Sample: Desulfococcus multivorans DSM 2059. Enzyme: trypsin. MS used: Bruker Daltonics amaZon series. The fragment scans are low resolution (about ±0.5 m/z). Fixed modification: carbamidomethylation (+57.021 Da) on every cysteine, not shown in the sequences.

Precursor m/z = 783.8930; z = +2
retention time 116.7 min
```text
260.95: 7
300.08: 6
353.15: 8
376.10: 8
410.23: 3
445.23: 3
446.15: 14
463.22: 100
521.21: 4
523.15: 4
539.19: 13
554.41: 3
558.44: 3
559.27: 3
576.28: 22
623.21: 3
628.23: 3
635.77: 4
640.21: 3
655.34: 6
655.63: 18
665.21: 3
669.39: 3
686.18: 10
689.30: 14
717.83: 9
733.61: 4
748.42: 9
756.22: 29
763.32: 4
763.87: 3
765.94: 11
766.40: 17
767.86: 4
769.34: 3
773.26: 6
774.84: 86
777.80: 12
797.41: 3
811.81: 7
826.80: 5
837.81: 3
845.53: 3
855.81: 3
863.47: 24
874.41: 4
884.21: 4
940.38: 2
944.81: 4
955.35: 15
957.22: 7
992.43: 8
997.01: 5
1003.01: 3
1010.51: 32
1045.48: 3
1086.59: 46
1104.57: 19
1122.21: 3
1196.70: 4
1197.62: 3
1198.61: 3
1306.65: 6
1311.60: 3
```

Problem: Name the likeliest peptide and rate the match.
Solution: EQLGEFSSLISDNK
Assignment confidence: 99%

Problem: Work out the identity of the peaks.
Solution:
353.15: b3-H2O
376.10: y3
410.23: b4-H2O
445.23: y4-H2O
446.15: y4-NH3
463.22: y4
539.19: b5-H2O
559.27: y5-NH3
576.28: y5
655.63: y12++
686.18: b6-H2O
689.30: y6
763.32: a7
773.26: b7-H2O
774.84: precursor-H2O++
863.47: y8
992.43: y9-H2O
1010.51: y9
1086.59: b10-H2O
1104.57: b10
1196.70: y11
1197.62: y11 M+1
1306.65: b12

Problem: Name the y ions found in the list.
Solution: y3, y4, y5, y6, y8, y9, y11 and y12.

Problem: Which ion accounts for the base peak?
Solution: The peak at m/z 463.22 comes from y4, that is, the last 4 residues (SDNK), charge 1+.